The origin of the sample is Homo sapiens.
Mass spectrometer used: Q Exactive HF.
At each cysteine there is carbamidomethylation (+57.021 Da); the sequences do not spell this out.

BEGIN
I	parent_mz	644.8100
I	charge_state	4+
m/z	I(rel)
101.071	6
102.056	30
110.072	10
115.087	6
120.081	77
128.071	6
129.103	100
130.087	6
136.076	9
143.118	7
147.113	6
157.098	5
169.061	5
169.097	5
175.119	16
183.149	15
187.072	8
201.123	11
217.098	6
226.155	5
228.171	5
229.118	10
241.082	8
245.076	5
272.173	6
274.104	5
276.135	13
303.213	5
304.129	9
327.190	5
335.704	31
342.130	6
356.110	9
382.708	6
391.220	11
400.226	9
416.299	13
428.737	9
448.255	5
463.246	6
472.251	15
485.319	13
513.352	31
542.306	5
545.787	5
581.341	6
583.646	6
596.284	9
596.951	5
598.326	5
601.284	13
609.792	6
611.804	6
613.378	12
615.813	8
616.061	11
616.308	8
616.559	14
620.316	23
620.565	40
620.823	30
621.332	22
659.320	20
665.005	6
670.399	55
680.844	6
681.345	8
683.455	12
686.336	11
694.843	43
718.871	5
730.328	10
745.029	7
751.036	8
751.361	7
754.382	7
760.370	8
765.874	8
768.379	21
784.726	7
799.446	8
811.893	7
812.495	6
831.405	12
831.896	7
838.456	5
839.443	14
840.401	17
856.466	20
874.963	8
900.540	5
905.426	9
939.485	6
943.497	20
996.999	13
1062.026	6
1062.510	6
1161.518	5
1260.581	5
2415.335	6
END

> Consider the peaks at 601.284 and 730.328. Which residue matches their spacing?
The spacing comes out at 129.044. That corresponds to glutamate (E), residue mass 129.043.

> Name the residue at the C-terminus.
Lysine, i.e. K.

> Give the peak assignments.
y1 +K	147.113
y2 +R	303.213
y3 +L	416.299
y6 +GQS(ph)	768.379
y14(2+)	831.405
y17(3+) +AGG	616.308
b2 +KV	228.171
b5 +EED	601.284
b6 +E	730.328
b11(2+)	609.792
b12(2+) +V	659.320
b13(2+) +A	694.843
b15(2+) +FS	811.893
b16(2+) +G	840.401
y1-18	129.103
y1-17	130.087
y4-98	485.319
y5-98	613.378
y6-98	670.399
y6-17	751.361
y6-98(2+)	335.704
y7-98	799.446
y7-98(2+)	400.226
y8-98	856.466
y8-98(2+)	428.737
y9-98	943.497
y9-98(2+)	472.251
y10-98(2+)	545.787
y16-98(2+)	839.443
y17-98(2+)	874.963
y18-98(2+)	939.485
y19-98(2+)	996.999
b13-17(2+)	686.336
b16-17(2+)	831.896
parent-98(4+)	620.316
int(GE-18)	169.061
int(GE)	187.072
int(VE-28)	201.123
int(VE)	229.118
int(ED)	245.076
int(SGE)	274.104
imm. Q	101.071
imm. E	102.056
imm. F	120.081
parent-98(4+) 13C	620.565
parent-98(4+) 13C2	620.823

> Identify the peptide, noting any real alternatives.
KVEEDEAGGRFVAFSGEGQS(ph)LRK, 0.99